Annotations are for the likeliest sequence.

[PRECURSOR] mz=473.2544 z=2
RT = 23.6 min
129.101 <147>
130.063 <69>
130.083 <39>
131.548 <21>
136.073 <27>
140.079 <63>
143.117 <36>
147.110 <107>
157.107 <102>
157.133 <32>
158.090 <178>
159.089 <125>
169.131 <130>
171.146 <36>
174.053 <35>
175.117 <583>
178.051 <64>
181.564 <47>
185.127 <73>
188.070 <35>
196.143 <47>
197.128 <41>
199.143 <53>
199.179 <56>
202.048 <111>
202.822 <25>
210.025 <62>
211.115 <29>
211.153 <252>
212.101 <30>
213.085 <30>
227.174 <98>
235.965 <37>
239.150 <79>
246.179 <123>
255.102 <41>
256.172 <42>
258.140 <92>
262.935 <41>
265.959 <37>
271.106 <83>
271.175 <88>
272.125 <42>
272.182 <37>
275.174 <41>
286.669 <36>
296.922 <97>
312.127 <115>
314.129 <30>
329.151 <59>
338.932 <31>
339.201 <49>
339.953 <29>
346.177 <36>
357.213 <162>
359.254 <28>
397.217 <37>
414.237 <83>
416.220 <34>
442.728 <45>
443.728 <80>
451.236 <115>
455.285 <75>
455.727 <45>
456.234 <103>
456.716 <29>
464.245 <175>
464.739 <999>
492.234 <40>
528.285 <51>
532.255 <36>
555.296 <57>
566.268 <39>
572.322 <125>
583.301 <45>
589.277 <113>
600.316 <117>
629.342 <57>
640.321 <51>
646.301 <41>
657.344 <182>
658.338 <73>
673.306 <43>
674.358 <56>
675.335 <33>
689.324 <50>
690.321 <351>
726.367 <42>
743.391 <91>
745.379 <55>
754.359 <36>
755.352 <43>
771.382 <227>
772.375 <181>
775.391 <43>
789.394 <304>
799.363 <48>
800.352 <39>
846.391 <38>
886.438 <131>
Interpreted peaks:
175.117 y1 +R
346.177 y3 +GN
532.255 y4 +W
589.277 y5 +G
690.321 y6 +T
789.394 y7 +V
256.172 b2 +RV
357.213 b3 +T
414.237 b4 +G
600.316 b5 +W
657.344 b6 +G
771.382 b7 +N
157.107 y1-18
158.090 y1-17
329.151 y3-17
673.306 y6-17
772.375 y7-17
239.150 b2-17
397.217 b4-17
583.301 b5-17
640.321 b6-17
754.359 b7-17
572.322 a5
629.342 a6
464.245 precursor-18^2
464.739 precursor-17^2
258.140 VTG internal
159.089 imm(W)
Call: RVTGWGNR, secure
Mods: none
Calculated mass: 944.4940 Da
Mass error: +0.2 ppm
Matched intensity: 52%
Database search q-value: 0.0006
Protein: Prothrombin (F2, P00735)
Protein positions: 503-510
Species: Bos taurus
Measured neutral mass: 944.494 Da
Termini: one end was not made by the enzyme

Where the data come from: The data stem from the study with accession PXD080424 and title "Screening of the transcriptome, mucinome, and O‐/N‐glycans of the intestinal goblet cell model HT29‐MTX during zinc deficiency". The biological source of the sample is Homo sapiens. Digestion enzyme: trypsin. Acquisition details: instrument Orbitrap Eclipse, fragmentation HCD.